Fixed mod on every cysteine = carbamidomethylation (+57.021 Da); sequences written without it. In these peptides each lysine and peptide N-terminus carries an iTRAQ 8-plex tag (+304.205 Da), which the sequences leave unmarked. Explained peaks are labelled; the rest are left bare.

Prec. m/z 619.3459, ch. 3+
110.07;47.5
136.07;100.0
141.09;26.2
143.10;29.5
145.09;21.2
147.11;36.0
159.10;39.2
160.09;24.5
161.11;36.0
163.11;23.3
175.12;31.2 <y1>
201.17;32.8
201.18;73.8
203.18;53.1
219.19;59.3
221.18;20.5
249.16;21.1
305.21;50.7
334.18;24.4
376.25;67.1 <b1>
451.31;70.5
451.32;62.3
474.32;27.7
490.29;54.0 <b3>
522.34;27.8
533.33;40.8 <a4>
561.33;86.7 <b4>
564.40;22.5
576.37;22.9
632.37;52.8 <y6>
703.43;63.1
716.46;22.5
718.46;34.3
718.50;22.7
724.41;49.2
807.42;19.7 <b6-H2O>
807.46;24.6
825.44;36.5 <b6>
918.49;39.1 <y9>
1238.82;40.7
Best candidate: AGGAYTLNTASAVTVR (prob. 90%)
Error: +2.8 ppm | Intensity explained: 26% | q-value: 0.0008 | Neutral mass: 1855.016 Da

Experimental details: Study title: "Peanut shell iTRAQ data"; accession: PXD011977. The sample under study is from Arachis hypogaea. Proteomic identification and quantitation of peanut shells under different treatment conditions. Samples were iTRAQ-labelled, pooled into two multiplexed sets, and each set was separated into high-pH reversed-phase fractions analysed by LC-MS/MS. Proteolysis: trypsin. These spectra were measured on TripleTOF 5600.